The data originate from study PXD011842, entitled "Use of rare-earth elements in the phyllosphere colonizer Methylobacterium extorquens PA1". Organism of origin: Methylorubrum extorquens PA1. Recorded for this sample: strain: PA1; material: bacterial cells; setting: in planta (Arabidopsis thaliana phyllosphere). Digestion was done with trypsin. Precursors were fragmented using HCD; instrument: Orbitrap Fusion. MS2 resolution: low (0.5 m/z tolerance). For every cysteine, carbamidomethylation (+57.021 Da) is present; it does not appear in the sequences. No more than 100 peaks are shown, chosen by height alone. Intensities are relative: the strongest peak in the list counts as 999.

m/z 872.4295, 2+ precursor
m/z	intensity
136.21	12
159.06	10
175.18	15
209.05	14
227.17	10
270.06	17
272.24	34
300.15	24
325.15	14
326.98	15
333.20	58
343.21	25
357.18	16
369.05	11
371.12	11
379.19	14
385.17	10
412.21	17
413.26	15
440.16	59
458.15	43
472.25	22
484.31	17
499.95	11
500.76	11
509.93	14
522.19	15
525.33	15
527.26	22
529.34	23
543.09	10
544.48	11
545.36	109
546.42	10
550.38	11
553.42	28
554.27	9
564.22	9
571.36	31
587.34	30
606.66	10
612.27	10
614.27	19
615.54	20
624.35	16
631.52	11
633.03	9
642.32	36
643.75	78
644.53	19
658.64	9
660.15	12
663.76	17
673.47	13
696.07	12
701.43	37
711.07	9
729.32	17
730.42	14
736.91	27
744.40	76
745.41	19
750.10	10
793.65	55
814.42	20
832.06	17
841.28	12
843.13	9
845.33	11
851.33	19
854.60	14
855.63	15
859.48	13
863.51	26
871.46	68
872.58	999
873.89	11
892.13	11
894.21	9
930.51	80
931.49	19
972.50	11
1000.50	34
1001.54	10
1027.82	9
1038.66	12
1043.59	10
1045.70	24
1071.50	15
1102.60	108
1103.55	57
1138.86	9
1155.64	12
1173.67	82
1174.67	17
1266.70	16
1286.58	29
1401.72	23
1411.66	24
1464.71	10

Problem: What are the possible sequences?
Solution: SALADLAGDADAKPDTGR
Match probability: 99%
Other possibilities: none

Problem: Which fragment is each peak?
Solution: 545.36 y5; 1102.60 y11; 1173.67 y12; 930.51 y9; 643.75 y13^2; 744.40 y7; 440.16 b5-H2O; 333.20 y3; 1103.55 y11+i; 793.65 y16^2; 458.15 b5; 701.43 y14^2; 642.32 b7; 272.24 b3; 1000.50 b11; 571.36 b6; 587.34 y12^2; 1286.58 y13; 553.42 b6-H2O; 736.91 y15^2; 863.51 prec-H2O^2; 343.21 b4; 1411.66 b15; 1401.72 y14; 527.26 y5-H2O; 814.42 b9; 745.41 y7+i; 931.49 y9+i; 1174.67 y12+i; 624.35 b7-H2O; 1071.50 b12; 175.18 y1; 325.15 b4-H2O; 673.47 y6; 859.48 y8; 546.42 y5+i; 1001.54 b11+i; 1043.59 a12; 159.06 b2; 554.27 b6-H2O+i

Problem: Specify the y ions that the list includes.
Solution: y1, y3, y5, y6, y7, y8, y9, y11, y12, y13, y14, y15 and y16.